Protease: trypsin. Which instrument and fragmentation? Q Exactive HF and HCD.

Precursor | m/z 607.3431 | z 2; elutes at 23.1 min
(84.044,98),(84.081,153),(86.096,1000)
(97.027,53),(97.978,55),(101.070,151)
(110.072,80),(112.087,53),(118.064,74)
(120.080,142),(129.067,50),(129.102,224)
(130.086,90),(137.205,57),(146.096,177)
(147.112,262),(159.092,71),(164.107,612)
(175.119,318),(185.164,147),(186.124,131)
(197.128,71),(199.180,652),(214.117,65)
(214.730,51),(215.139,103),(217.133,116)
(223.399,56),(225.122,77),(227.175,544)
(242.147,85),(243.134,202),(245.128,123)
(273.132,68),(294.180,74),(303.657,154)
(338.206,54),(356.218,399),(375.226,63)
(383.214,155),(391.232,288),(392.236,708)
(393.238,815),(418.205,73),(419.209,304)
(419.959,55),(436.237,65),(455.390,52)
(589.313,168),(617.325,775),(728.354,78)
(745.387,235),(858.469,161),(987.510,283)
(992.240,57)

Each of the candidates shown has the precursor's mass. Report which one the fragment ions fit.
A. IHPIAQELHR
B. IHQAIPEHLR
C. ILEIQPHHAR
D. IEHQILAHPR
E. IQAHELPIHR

Selected: C, ILEIQPHHAR.

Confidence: near certain
Ions assigned:
- y1, 175.119
- y3, 383.214
- y5, 617.325
- y6, 745.387
- y7, 858.469
- y8, 987.510
- b2, 227.175
- b3, 356.218
- y6-NH3, 728.354
- b3-H2O, 338.206
- a2, 199.180
- int(LE-CO), 215.139
- int(LE-H2O), 225.122
- int(IQ), 242.147
- int(LE), 243.134
- immonium E-H2O, 84.044
- immonium L/I, 86.096
- immonium Q, 101.070
- immonium H, 110.072
- immonium R-NH3, 112.087